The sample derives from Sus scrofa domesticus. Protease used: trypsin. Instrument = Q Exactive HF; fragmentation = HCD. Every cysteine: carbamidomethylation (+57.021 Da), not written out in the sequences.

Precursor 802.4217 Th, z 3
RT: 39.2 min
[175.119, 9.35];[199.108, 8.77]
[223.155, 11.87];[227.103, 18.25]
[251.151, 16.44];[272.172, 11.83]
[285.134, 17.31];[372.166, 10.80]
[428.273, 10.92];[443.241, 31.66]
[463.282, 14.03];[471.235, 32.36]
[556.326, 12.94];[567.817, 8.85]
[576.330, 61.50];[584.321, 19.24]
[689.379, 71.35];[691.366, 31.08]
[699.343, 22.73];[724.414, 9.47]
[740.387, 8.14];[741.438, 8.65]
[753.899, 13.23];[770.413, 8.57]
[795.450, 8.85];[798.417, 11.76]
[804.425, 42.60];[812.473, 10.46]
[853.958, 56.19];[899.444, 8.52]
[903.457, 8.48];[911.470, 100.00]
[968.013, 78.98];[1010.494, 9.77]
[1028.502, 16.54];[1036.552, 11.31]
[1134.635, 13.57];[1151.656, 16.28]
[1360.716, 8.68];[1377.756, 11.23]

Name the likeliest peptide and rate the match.
VSFHLDVTEPEPELAALERPR (confidence 0.99)

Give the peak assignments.
y1 (175.119); y2 (272.172); y3 (428.273); y6 (741.438); y7 (812.473); y8^2 (463.282); y10 (1151.656); y10^2 (576.330); y12 (1377.756); y12^2 (689.379); y13^2 (753.899); y14^2 (804.425); y15^2 (853.958); y16^2 (911.470); y17^2 (968.013); y18^2 (1036.552); y18^3 (691.366); y19^3 (740.387); b4 (471.235); b5 (584.321); b6 (699.343); b7 (798.417); b9 (1028.502); y6-NH3 (724.414); y7-NH3 (795.450); y10-NH3 (1134.635); y10-NH3^2 (567.817); y12-NH3 (1360.716); b9-H2O (1010.494); a4 (443.241); a5 (556.326); int(EP-CO) (199.108); int(HL-CO) (223.155); int(EP) (227.103); int(HL) (251.151); int(FH) (285.134); int(SFH) (372.166)